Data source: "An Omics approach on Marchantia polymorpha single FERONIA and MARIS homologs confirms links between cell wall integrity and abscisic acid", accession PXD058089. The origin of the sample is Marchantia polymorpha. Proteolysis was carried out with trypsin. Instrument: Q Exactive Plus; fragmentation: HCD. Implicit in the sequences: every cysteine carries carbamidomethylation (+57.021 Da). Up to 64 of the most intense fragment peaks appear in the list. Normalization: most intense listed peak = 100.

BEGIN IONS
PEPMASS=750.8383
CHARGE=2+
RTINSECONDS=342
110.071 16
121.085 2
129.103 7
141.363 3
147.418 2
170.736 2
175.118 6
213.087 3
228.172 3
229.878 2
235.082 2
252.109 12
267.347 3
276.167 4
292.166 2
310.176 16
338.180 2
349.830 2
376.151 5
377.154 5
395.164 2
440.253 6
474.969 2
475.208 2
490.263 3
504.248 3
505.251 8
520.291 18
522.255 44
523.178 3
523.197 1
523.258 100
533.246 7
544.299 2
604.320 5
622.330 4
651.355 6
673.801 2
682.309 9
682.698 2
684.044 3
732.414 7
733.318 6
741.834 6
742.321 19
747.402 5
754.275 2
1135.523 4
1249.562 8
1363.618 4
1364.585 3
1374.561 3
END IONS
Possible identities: {"HNNGESDKESVER": "99%"}
Matched intensity: 25%
Bonds covered: 6 of 12
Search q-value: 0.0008
Protein match: Uncharacterized protein (AXG93_557s1030, A0A176VPU3)
Location: 322-334
Order taken from the database: G4-D7, K8-E9, S10-E12
Assigned peaks:
| m/z | ion |
|---|---|
| 110.071 | immonium H |
| 175.118 | y1 |
| 235.082 | b2-NH3 |
| 252.109 | b2 |
| 490.263 | y4 |
| 673.801 | y12-NH3++ |
| 682.309 | y12++ |
| 741.834 | prec-H2O++ |
| 742.321 | prec-NH3++ |
| 747.402 | y6 |
| 754.275 | b7 |
| 1135.523 | y10 |
| 1249.562 | y11 |
| 1363.618 | y12 |